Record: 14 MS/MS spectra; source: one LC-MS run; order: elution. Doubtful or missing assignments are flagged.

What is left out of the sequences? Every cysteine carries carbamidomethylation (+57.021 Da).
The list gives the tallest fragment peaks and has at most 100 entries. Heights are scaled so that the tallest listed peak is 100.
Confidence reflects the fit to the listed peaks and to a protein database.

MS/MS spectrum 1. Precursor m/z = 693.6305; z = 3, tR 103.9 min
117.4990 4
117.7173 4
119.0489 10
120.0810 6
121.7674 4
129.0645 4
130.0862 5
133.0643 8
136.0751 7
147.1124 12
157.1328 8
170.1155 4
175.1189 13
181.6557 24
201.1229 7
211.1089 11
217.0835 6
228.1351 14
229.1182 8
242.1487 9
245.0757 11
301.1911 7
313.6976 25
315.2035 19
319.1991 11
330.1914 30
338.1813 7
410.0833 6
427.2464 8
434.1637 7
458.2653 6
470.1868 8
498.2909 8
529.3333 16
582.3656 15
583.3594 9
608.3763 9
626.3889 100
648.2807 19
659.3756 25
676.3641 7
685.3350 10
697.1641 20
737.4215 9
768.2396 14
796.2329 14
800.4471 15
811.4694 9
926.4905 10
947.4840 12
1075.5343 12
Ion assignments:
y1 147.1124
y3 319.1991
y5 529.3333
y6 626.3889
y6 2+ 313.6976
y8 811.4694
y9 926.4905
b2 228.1351
b3 410.0833
b6 697.1641
b7 796.2329
y1-NH3 130.0862
y2-NH3 201.1229
y3-H2O 301.1911
y6-H2O 608.3763
y7-NH3 737.4215
b2-NH3 211.1089
a7 768.2396
internal-DE-CO 217.0835
internal-LD 229.1182
internal-DE 245.0757
Suggested sequence: VQEGDDVLDEDGQPPITAK with an iron(III) ion in place of three protons (+52.911 Da); the site is not settled
Confidence: 90%
Species: Mycobacterium tuberculosis

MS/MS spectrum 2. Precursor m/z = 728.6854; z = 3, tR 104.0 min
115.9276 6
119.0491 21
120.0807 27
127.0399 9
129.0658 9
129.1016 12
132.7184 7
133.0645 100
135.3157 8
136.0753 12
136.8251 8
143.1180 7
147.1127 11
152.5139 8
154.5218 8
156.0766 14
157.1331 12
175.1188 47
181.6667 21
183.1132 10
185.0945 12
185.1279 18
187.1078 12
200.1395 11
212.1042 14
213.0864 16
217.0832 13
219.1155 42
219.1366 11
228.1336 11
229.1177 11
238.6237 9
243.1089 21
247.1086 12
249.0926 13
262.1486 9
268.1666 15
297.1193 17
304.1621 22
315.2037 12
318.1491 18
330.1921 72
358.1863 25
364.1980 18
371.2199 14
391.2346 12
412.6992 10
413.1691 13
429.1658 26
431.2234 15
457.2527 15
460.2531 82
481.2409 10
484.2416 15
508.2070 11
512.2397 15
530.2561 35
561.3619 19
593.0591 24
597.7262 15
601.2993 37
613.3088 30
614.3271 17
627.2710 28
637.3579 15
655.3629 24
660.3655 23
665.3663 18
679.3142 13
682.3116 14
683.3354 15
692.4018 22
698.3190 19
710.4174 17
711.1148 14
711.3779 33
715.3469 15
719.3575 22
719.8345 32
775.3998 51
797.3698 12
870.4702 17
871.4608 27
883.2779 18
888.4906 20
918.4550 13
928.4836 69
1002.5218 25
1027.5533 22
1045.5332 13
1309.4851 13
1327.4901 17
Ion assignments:
y1 175.1188
y2 262.1486
y4 460.2531
y6 660.3655
y7 775.3998
y8 888.4906
y9 1002.5218
b2 247.1086
b3 318.1491
y8-H2O 870.4702
y8-NH3 871.4608
b2-CH4SO 183.1132
a2 219.1155
internal-GAN 243.1089
immonium F 120.0807
Suggested sequence: M[Oxidation]VASTSAFGANQNIDTVPTSR via the M+1 peak
Confidence: 90%
Molecular formula: C90H147N27O34S
Cleavages seen: 9 of 20
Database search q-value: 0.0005
Species: Mycobacterium tuberculosis
Order taken from the database: M1-V2, S4-Q12, T16-V17, P18-T19

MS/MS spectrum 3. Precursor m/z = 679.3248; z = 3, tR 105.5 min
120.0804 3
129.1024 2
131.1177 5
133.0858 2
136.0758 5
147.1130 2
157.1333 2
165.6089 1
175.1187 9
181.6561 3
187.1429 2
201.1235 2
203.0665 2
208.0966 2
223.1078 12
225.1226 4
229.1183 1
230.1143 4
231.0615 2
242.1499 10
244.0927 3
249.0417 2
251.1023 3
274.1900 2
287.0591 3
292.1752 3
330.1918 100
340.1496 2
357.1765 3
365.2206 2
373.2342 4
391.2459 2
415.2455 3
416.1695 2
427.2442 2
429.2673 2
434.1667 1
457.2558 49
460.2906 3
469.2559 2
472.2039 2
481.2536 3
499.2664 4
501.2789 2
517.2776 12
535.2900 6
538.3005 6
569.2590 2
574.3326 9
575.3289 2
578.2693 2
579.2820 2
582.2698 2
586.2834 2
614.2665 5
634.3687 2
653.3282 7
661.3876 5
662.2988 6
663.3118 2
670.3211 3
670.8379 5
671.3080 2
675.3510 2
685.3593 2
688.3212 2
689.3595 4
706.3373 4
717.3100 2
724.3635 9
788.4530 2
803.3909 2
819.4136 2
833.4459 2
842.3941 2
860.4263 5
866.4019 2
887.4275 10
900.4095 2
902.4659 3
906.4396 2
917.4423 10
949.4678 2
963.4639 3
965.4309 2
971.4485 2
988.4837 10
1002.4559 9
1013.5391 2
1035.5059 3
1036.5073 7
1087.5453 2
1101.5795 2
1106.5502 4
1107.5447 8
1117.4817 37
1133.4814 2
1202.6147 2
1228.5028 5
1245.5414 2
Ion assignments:
y1 175.1187
y4 460.2906
y6 574.3326
y7 689.3595
y8 803.3909
y9 860.4263
y10 917.4423
y11 988.4837
y12 1101.5795
y13 1202.6147
y15 2+ 724.3635
b2 231.0615
y10-NH3 900.4095
y11-NH3 971.4485
a2 203.0665
Suggested sequence: DDLSASNMTIAGGNDGGATLR
Confidence: 90%
Molecular formula: C80H134N26O34S
Cleavages seen: 12 of 20
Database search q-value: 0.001
Species: Mycobacterium tuberculosis
Order taken from the database: L3-S6, N7-M8, A18-L20

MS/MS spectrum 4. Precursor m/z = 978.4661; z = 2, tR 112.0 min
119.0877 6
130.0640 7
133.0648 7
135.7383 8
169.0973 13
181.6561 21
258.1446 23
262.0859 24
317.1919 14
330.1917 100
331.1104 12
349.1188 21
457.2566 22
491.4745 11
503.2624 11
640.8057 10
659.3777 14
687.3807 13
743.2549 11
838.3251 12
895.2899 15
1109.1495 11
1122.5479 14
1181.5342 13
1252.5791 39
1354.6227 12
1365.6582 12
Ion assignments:
y3 317.1919
y5 503.2624
y11 1181.5342
y12 1252.5791
y13 1365.6582
b2 262.0859
b3 349.1188
b3-H2O 331.1104
Suggested sequence: M[Oxidation]NSIQIADETYVAADAAR via the M+1 peak
Confidence: 90%
Molecular formula: C81H131N23O31S
Cleavages seen: 7 of 17
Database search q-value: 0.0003
Species: Mycobacterium tuberculosis
Order taken from the database: M1-N2, I4-Q5, D8-A13, A14-D15, A16-R18

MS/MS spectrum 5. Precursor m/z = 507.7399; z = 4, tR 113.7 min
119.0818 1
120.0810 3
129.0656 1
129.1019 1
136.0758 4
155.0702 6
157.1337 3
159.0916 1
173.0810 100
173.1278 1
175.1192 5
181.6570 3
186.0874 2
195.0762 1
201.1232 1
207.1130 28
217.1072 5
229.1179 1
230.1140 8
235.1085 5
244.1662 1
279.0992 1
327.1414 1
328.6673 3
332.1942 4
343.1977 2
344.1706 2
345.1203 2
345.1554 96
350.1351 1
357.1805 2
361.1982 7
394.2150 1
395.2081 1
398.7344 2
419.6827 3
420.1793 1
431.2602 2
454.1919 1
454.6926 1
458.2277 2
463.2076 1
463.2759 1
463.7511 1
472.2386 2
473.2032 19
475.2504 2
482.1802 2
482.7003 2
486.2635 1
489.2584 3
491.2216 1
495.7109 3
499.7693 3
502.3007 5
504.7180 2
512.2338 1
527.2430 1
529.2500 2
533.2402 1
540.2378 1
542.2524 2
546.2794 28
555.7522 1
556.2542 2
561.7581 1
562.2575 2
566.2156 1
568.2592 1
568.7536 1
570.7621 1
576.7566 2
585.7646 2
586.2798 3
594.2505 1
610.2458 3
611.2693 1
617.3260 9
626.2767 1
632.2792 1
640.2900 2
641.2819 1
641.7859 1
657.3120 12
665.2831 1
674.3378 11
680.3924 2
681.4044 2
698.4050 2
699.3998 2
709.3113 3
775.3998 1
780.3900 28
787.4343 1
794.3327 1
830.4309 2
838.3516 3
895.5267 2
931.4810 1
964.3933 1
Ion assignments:
y1 175.1192
y2 361.1982
y3 489.2584
y4 546.2794
y5 674.3378
y6 2+ 394.2150
y8 931.4810
b2 230.1140
b3 343.1977
b4 482.1802
b5 610.2458
b6 709.3113
b7 838.3516
y2-NH3 344.1706
y4-NH3 529.2500
y5-NH3 657.3120
a4 454.1919
immonium W 159.0916
Suggested sequence: TQIDQVESTAGSLQGQWR + an aluminium ion in place of three protons (+23.958 Da) (site open)
Confidence: 90%
Species: Mycobacterium tuberculosis

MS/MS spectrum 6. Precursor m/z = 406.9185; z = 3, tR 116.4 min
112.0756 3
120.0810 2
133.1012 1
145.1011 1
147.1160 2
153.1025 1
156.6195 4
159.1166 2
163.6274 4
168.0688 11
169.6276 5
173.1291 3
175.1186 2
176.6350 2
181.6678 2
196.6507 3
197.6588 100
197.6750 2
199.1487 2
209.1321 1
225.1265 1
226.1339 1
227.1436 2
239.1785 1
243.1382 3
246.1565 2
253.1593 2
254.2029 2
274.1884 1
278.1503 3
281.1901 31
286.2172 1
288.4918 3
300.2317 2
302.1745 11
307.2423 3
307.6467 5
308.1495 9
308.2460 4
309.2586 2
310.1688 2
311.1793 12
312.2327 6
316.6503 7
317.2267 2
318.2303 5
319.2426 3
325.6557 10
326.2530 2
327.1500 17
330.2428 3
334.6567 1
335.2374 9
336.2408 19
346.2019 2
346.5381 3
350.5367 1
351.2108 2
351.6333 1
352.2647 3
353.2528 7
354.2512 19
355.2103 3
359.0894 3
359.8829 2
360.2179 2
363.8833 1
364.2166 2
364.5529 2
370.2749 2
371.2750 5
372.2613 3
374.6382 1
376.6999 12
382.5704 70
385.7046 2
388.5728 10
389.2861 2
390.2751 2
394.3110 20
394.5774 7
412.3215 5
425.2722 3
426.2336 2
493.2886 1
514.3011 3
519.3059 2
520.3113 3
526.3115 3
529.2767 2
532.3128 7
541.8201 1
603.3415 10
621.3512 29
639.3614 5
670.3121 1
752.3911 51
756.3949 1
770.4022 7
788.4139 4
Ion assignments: no assignments
Suggested sequence: no confident match

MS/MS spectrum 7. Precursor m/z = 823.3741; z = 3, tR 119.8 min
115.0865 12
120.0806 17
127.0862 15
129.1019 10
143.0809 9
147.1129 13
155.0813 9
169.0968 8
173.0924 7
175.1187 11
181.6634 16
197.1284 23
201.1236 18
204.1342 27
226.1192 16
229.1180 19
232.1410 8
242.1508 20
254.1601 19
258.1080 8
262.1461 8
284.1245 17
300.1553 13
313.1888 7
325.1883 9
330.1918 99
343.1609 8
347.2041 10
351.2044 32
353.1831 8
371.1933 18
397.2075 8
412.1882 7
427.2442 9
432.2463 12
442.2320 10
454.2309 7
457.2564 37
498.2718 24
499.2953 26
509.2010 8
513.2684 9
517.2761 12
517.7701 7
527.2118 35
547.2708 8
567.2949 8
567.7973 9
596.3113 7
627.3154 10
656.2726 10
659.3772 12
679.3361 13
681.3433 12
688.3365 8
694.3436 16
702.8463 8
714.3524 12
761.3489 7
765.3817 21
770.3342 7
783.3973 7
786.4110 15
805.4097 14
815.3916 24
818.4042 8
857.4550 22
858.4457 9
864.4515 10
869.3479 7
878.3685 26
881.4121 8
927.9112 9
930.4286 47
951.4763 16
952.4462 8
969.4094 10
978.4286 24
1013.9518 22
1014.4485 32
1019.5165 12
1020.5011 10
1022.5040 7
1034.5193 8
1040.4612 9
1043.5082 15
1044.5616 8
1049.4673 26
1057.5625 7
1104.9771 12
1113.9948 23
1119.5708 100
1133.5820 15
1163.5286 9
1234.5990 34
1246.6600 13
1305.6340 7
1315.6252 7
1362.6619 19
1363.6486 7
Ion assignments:
y1 147.1129
y2 204.1342
y3 351.2044
y4 498.2718
y5 627.3154
y6 714.3524
y7 815.3916
y8 930.4286
y9 1043.5082
y12 1315.6252
y14 2+ 770.3342
y16 2+ 878.3685
y17 2+ 927.9112
y18 2+ 978.4286
y19 2+ 1013.9518
y20 2+ 1049.4673
y21 2+ 1113.9948
y22 2+ 1163.5286
b2 143.0809
b3 242.1508
b4 371.1933
b5 442.2320
b6 513.2684
y1-H2O 129.1019
y20-H2O 2+ 1040.4612
y21-H2O 2+ 1104.9771
b4-H2O 353.1831
b7-H2O 596.3113
a2 115.0865
internal-AVE 300.1553
immonium F 120.0806
y19 2+ isotope 1014.4485
Suggested sequence: AAVEAATVTDSDGNTIDTSEFFGK and a sodium ion in place of a proton (+21.982 Da), position not fixed by the fragments
Confidence: 90%
Species: Mycobacterium tuberculosis

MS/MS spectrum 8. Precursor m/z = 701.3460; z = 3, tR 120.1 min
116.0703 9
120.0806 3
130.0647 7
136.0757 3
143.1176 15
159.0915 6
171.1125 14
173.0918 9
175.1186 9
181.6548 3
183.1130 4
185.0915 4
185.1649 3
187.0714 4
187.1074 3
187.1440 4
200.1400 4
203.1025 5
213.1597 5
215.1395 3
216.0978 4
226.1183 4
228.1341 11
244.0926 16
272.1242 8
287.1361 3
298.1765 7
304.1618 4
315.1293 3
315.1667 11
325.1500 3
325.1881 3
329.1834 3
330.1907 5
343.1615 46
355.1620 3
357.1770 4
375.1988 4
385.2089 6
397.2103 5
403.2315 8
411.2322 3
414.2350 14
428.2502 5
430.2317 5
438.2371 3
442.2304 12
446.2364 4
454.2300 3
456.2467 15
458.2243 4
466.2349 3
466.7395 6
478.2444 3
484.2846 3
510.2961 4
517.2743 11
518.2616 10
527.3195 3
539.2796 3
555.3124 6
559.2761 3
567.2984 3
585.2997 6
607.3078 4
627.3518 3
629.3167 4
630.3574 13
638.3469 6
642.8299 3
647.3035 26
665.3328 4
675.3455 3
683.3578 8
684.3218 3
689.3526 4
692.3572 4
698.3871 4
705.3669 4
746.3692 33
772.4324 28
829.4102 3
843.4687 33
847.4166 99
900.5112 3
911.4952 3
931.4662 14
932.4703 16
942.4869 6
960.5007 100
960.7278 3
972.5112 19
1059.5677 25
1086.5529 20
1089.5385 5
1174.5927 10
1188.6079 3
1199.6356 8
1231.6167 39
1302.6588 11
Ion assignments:
y1 116.0703
y2 173.0918
y18 3+ 629.3167
b2 216.0978
b3 287.1361
b6 585.2997
b7 698.3871
b9 911.4952
immonium W 159.0915
Suggested sequence: SQAAQVINVAEQLDSTWSGP via the M+1 peak
Confidence: 75%
Also possible: something unlisted (confidence 25%)

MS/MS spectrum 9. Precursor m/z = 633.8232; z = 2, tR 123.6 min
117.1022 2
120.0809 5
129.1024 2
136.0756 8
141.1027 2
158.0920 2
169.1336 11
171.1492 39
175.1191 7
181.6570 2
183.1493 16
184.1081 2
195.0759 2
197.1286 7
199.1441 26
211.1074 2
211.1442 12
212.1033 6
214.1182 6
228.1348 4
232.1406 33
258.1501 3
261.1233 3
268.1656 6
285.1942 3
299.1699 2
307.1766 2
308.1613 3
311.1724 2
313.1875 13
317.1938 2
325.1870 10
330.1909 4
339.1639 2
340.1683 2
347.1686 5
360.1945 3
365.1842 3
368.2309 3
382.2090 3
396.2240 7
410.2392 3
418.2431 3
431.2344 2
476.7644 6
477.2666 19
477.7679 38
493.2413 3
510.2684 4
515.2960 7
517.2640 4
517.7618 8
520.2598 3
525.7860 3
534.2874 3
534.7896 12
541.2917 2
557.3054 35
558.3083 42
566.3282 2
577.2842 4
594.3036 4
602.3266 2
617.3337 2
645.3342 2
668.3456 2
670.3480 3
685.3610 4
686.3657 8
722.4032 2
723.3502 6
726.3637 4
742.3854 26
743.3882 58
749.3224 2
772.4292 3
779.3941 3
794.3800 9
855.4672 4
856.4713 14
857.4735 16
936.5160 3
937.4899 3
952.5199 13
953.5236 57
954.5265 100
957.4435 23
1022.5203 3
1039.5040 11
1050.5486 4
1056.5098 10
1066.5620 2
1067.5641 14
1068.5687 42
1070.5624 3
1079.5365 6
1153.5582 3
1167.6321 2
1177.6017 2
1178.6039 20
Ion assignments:
y1 175.1191
y3 431.2344
y4 594.3036
y5 723.3502
y6 794.3800
y7 957.4435
y8 1056.5098
y9 1153.5582
y9 2+ 577.2842
b2 211.1442
y1-NH3 158.0920
a2 183.1493
immonium Y 136.0756
Suggested sequence: LPVYAEYQQR
Confidence: 85%
Also possible: something unlisted (confidence 15%)
Molecular formula: C58H87N15O17
Cleavages seen: 8 of 9
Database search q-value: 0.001
Species: Mycobacterium tuberculosis
Order taken from the database: none

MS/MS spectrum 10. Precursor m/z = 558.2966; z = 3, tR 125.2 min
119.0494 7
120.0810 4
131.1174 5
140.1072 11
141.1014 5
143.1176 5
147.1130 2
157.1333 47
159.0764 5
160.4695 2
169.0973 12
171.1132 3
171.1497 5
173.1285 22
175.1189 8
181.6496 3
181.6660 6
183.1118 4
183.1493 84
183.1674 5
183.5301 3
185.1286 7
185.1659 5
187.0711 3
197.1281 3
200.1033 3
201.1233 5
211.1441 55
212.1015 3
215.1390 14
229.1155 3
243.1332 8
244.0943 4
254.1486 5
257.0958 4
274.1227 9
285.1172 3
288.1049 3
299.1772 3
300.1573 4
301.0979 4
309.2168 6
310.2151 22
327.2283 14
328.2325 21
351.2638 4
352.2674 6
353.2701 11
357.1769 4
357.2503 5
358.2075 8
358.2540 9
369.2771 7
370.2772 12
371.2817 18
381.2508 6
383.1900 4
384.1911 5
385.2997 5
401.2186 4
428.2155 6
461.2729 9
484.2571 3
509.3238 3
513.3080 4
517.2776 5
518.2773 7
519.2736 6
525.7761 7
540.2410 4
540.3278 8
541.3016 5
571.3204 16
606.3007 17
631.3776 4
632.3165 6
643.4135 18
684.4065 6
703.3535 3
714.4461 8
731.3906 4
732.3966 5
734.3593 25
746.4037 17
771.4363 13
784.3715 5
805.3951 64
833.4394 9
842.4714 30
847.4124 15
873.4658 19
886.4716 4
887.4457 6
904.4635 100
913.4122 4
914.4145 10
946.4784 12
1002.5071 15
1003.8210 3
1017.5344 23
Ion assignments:
y1 147.1130
y5 461.2729
y7 631.3776
y8 746.4037
y9 833.4394
y10 904.4635
b2 185.1286
b4 428.2155
b5 541.3016
y10-H2O 886.4716
y10-NH3 887.4457
a2 157.1333
a5 513.3080
internal-LDA 300.1573
internal-NEI 357.1769
Suggested sequence: LANEILDASN[Deamidated]GLGASVK
Confidence: 99%
Molecular formula: C71H121N19O27
Cleavages seen: 9 of 16
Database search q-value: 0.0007
Species: Mycobacterium tuberculosis
Order taken from the database: L1-A2, N3-E4, L6-D7, G11-L12, G13-V16

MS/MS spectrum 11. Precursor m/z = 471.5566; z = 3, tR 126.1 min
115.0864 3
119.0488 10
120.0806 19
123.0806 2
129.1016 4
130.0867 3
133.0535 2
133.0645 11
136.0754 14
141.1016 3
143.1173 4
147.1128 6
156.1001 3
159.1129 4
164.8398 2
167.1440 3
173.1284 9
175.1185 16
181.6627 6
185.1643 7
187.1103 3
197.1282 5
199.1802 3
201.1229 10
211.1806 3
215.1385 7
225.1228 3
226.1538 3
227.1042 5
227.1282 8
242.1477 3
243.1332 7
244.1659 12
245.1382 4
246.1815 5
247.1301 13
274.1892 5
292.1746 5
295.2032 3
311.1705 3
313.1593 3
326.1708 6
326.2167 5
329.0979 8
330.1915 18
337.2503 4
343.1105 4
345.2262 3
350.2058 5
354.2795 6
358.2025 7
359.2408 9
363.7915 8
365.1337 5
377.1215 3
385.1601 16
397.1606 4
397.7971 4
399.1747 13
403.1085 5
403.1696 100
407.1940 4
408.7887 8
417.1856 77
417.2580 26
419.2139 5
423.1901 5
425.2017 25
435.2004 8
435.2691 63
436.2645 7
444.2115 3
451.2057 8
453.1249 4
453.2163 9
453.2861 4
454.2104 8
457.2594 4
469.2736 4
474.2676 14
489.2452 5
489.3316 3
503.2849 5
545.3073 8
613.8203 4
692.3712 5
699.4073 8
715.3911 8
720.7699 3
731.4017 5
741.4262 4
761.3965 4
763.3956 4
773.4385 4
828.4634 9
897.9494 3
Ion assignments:
y1 175.1185
y3 359.2408
y4 474.2676
y5 545.3073
y6 692.3712
b2 201.1229
a2 173.1284
immonium F 120.0806
Suggested sequence: VTTCEEFADALR via the M+1 peak
Confidence: 85%
Also possible: something unlisted (confidence 15%)
Molecular formula: C59H94N16O22S
Cleavages seen: 6 of 11
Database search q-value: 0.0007
Species: Mycobacterium tuberculosis
Order taken from the database: V1-T2, T3-E6, A10-L11

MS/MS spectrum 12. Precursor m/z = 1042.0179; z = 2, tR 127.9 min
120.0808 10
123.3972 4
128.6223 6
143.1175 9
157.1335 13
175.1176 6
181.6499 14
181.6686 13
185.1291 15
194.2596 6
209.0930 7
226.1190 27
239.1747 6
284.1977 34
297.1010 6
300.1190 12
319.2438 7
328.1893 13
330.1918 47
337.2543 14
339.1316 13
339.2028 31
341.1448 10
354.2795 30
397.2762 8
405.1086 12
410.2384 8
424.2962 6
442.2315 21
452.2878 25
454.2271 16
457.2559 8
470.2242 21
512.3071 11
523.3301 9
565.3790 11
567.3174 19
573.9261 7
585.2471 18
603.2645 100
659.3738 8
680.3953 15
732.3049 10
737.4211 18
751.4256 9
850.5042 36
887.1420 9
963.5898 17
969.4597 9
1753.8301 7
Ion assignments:
y6 603.2645
y7 732.3049
b2 185.1291
b3 284.1977
b5 512.3071
b7 737.4211
b8 850.5042
b9 963.5898
y6-H2O 585.2471
a2 157.1335
internal-PDS 300.1190
internal-VLD 328.1893
internal-PQI 339.2028
internal-DPQ 341.1448
internal-CDE 405.1086
internal-PQII 452.2878
internal-LDPQ 454.2271
internal-PDSGL 470.2242
Suggested sequence: ALVLDPQIILCDEPDSGLD
Confidence: 99%
Molecular formula: C90H147N21O33S
Cleavages seen: 8 of 18
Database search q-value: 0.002
Species: Mycobacterium tuberculosis
Order taken from the database: A1-L2, L4-D5, P6-Q7, L10-D12, P14-D19

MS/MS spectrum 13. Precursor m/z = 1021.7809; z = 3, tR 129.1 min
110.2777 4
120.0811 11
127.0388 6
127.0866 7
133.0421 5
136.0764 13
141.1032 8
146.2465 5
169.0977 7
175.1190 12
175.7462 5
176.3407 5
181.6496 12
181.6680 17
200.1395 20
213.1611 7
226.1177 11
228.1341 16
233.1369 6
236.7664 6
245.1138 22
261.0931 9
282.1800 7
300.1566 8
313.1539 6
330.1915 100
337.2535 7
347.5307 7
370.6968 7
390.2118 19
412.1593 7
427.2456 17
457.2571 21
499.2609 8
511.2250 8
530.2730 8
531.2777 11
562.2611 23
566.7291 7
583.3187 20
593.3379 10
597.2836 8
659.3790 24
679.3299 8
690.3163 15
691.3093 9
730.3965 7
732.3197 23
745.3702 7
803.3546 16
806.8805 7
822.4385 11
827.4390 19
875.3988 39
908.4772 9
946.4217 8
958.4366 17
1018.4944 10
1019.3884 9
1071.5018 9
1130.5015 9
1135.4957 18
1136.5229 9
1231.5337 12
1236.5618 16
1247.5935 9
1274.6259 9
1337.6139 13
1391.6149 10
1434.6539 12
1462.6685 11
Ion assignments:
y1 175.1190
y4 390.2118
y6 562.2611
y7 690.3163
y9 875.3988
y11 1135.4957
y12 1236.5618
y13 1337.6139
b2 228.1341
b9 1019.3884
b11 1231.5337
y10-CH4SO 958.4366
a2 200.1395
internal-GEL 300.1566
immonium C(cam) 133.0421
immonium Y 136.0764
Suggested sequence: NLCTNDDGELVMEAYTTLM[Oxidation]GQQGDGSAR via the M+1 peak
Confidence: 90%
Molecular formula: C122H196N36O50S3
Cleavages seen: 11 of 27
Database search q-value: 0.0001
Species: Mycobacterium tuberculosis
Order taken from the database: N1-L2, C3-E9, L10-V11, M12-Y15, L18-M19, G20-Q21, G23-D24, G25-A27

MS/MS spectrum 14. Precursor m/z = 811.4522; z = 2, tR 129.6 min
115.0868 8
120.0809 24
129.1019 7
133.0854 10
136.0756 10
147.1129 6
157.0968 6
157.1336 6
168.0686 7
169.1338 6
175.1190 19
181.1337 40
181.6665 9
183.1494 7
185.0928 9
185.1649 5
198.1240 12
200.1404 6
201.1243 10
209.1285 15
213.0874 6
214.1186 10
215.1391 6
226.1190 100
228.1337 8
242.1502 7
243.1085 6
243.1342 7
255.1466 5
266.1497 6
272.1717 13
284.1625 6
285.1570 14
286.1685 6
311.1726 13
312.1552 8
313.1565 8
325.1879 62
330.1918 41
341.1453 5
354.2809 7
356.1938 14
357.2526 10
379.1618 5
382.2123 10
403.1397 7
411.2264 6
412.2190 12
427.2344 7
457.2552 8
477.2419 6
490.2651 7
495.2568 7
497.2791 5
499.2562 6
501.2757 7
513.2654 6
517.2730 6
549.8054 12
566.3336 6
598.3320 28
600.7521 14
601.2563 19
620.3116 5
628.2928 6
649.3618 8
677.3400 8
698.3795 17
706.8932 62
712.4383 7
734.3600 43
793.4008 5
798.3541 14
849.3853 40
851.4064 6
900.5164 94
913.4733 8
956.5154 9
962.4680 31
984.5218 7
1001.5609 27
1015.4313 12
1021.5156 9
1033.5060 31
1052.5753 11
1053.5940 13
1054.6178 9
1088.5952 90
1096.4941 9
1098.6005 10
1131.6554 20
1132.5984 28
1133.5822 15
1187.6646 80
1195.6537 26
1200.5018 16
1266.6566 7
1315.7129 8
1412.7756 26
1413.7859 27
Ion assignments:
y1 175.1190
y8 1001.5609
y8 2+ 501.2757
y9 1098.6005
y9 2+ 549.8054
y10 1195.6537
y10 2+ 598.3320
b4 325.1879
y8-NH3 984.5218
a2 169.1338
Suggested sequence: VPAGTPPITPEMVRR via the M+1 peak
Confidence: 30%
Also possible: something unlisted (confidence 70%)

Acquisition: The material is from Mycobacterium tuberculosis H37Rv. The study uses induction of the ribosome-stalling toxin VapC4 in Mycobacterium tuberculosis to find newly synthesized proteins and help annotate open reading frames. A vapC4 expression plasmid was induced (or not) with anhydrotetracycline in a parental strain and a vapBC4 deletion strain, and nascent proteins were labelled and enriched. Proteolysis: trypsin. The experiment used Orbitrap Eclipse as its mass spectrometer.